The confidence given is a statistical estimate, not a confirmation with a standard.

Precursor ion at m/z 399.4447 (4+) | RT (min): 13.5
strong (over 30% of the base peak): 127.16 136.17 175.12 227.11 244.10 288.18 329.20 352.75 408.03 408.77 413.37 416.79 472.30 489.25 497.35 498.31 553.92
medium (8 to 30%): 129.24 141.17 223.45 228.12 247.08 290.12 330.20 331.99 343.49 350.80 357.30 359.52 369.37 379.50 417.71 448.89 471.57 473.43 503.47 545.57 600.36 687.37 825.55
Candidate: SRIDQYQEERDR, 0.99
PTMs: none; Molecular formula: C64H103N23O25; Calculated mass: 1593.7495 Da; Mass error: +0.1 ppm; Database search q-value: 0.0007; Protein match: Cyclic nucleotide-binding domain-containing protein (eshA, A0A1P8QJB3); Location: 190-201; Residues whose order the peaks leave open: E9-R10
Annotated peaks: 498.31 = y7^2+, 472.30 = b4, 416.79 = y6^2+, 136.17 = imm. Y, 175.12 = y1, 352.75 = y5^2+, 244.10 = b2, 329.20 = a3, 288.18 = y4^2+, 600.36 = b5, 357.30 = b3, 473.43 = b4 isotope, 687.37 = y5-NH3, 503.47 = y11^3+, 290.12 = y2

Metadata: Sample organism: Methylorubrum extorquens PA1. Sample details: strain: PA1; material: bacterial cells; setting: in planta (Arabidopsis thaliana phyllosphere). The digesting enzyme was trypsin. Acquired on Orbitrap Fusion with HCD. MS2 resolution: low (0.5 m/z tolerance).